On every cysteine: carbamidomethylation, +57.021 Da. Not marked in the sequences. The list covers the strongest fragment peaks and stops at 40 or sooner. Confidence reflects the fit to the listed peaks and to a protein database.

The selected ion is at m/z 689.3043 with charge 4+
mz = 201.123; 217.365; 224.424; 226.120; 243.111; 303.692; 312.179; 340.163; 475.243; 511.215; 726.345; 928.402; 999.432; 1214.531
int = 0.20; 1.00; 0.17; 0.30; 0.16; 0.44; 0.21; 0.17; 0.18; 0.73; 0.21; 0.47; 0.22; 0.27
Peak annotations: {"312.179": "y(2)+ +HR", "475.243": "y(3)+ +Y", "726.345": "y(5)+ +NH", "928.402": "y(7)+ +SD", "1214.531": "y(10)+ +SQA", "511.215": "b(5)-H2O+", "201.123": "a(2)+", "226.120": "int. PQ", "243.111": "int. QN", "340.163": "int. PQN"}
Best candidate: EVENGMPQNLDNQASQASDNHYHR (prob. 90%)
PTMs: none | Theoretical neutral mass: 2753.1848 Da | Precursor error: +1.2 ppm | Backbone bonds with an ion: 5 of 23 | Source protein: Penicillin-binding protein PBP2A (pbp2a, A0AAX1K1Z5) | Protein's organism: Streptococcus mutans | Observed mass: 2753.188 Da

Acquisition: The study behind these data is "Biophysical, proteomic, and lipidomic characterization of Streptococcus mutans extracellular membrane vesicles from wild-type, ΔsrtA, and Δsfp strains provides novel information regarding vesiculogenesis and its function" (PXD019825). Biological source: Streptococcus mutans serotype C. Experimental condition: material: cytoplasmic membrane; medium: Terleckyj defined medium; genotype: wild type. The proteins underwent trypsin digestion. Instrument = Q Exactive HF.